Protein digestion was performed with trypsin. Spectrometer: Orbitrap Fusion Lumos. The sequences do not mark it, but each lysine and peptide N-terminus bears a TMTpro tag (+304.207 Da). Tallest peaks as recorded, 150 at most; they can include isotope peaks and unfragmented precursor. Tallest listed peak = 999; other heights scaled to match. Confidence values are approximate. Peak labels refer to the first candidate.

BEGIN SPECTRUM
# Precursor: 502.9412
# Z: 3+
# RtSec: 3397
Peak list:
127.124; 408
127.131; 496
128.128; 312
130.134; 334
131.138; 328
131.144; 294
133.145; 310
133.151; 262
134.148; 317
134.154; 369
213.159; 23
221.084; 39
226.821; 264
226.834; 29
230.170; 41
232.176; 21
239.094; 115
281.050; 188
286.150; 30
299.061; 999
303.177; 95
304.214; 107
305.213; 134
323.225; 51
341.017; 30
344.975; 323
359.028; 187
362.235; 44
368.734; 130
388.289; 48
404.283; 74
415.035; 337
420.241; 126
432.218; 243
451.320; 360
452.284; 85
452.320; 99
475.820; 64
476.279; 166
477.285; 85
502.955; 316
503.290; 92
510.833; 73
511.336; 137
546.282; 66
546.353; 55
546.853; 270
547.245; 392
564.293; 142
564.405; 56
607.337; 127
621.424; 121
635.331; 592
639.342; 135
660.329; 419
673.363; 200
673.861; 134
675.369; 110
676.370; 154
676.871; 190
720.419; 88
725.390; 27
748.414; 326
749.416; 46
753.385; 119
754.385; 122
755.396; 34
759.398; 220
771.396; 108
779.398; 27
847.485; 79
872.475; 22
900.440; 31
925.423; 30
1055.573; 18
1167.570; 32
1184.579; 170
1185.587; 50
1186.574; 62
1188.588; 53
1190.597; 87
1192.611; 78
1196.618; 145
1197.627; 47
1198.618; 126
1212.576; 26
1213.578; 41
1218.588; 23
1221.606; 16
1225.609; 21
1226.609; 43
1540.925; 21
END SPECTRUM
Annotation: 303.177 y(3) | 432.218 y(4) | 547.245 y(5) | 660.329 y(6) | 759.398 y(7) | 872.475 y(8) | 420.241 b(1) | 564.293 b(3) | 635.331 b(4) | 748.414 b(5) | 847.485 b(6) | 286.150 y(3)-NH3 | 546.282 b(3)-H2O | 607.337 a(4) | 720.419 a(5) | 305.213 tag ion | 127.124 reporter | 127.131 reporter | 128.128 reporter | 130.134 reporter | 131.138 reporter | 131.144 reporter | 133.145 reporter | 133.151 reporter | 134.148 reporter | 134.154 reporter | 749.416 b(5) 13C
Plausible peptides:
* N[Deamidated]GSALVIDEAGR, probability 0.98
Modified residues: deamidation on N1
Monoisotopic mass: 1505.8010 Da
Error: +0.5 ppm
Matched intensity: 47%
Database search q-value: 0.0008
Observed mass: 1505.802 Da
Order not shown by the fragments: G2-S3, A10-R12